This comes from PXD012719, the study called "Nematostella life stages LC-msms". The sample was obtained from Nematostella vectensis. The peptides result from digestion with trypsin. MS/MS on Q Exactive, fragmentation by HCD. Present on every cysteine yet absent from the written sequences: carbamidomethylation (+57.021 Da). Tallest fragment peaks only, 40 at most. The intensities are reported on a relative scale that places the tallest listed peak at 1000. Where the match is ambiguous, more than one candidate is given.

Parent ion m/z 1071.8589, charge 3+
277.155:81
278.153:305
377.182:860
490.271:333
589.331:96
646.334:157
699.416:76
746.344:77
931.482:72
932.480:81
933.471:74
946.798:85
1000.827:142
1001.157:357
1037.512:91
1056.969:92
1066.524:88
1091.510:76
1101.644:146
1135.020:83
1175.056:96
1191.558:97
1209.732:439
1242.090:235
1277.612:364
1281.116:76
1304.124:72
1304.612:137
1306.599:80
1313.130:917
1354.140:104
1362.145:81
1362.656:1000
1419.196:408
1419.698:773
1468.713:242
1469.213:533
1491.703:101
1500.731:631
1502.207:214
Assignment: NVYLVAATLRPETMYGQTNCWVRPDMK, firm, 99%
Chemical formula: C141H221N39O41S3 | Calculated monoisotopic mass: 3212.5569 Da | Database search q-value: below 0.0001 | Protein: leucine--tRNA ligase (NEMVEDRAFT_v1g107058, A7S766) | Position in protein: 158-184 | Taxon: Nematostella vectensis | Neutral mass: 3212.555 Da
Peaks accounted for: 277.155 [internal YL] | 278.153 [y2] | 377.182 [b3] | 490.271 [b4] | 589.331 [b5] | 646.334 [y5] | 746.344 [y12(2+)] | 931.482 [y7] | 932.480 [y7 13C] | 1000.827 [y25(3+)] | 1001.157 [y25(3+) 13C] | 1056.969 [y17(2+)] | 1091.510 [y8] | 1101.644 [b10] | 1135.020 [y18(2+)] | 1191.558 [y19(2+)] | 1242.090 [y20(2+)] | 1277.612 [y21(2+)] | 1304.124 [y22-18(2+)] | 1304.612 [y22-17(2+)] | 1306.599 [y10] | 1313.130 [y22(2+)] | 1354.140 [b23-17(2+)] | 1362.656 [b23(2+)] | 1419.196 [y24(2+)] | 1419.698 [y24(2+) 13C] | 1468.713 [b25(2+)] | 1469.213 [b25(2+) 13C] | 1491.703 [y12] | 1500.731 [y25(2+)]